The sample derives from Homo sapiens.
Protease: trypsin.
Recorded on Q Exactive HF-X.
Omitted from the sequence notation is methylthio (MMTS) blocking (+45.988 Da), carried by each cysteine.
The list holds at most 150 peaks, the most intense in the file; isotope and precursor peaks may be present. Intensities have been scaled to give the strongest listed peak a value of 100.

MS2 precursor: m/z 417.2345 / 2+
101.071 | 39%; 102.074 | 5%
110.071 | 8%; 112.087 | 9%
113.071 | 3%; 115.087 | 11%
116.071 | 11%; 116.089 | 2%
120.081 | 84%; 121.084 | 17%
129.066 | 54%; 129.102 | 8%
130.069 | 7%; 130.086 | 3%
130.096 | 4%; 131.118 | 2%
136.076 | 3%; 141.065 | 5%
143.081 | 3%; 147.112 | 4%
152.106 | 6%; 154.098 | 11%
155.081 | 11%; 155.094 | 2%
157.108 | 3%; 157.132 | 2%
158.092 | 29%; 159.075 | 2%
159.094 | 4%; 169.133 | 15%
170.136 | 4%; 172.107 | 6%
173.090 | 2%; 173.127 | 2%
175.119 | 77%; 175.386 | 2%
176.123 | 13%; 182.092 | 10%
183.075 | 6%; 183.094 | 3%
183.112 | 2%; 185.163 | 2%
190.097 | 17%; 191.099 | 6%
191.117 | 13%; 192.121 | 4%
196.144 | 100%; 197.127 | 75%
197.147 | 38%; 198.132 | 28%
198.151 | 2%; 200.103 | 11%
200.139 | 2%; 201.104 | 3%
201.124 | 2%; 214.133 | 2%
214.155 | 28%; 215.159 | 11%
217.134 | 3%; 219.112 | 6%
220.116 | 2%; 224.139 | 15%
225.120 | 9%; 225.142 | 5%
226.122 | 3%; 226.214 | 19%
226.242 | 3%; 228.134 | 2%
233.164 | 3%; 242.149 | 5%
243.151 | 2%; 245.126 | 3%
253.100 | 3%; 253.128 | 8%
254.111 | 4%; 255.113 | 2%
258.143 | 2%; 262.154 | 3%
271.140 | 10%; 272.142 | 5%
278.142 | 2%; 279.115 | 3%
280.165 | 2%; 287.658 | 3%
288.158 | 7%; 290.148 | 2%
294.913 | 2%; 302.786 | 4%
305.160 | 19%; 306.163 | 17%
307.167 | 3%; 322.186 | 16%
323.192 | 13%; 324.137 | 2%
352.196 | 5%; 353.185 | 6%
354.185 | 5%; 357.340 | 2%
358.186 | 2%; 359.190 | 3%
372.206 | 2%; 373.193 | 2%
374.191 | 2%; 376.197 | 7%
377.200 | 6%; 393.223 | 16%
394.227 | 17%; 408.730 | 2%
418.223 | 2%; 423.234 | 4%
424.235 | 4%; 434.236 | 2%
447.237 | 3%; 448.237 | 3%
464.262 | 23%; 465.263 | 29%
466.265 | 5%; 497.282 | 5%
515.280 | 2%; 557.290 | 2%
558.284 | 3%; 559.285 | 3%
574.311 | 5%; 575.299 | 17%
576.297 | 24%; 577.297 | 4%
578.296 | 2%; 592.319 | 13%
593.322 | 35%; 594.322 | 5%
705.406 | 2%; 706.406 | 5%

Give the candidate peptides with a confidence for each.
QIQAAFR (confidence 95%); or QLQAAFR (confidence 5%)

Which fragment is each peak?
120.081: imm F
175.119: y1
101.071: a1
158.092: y1-NH3
214.155: a2
464.262: y4
305.160: y2-NH3
575.299: y5-NH3
121.084: imm F M+1
393.223: y3
322.186: y2
224.139: b2-H2O
176.123: y1 M+1
592.319: y5
271.140: internal QAA
225.120: b2-NH3
112.087: imm R-NH3
376.197: y3-NH3
353.185: b3-NH3
225.142: b2-H2O M+1
242.149: b2
102.074: a1 M+1
352.196: b3-H2O
159.094: y1-NH3 M+1
423.234: b4-H2O
226.122: b2-NH3 M+1
157.108: y1-H2O
447.237: y4-NH3
705.406: y6
290.148: internal AAF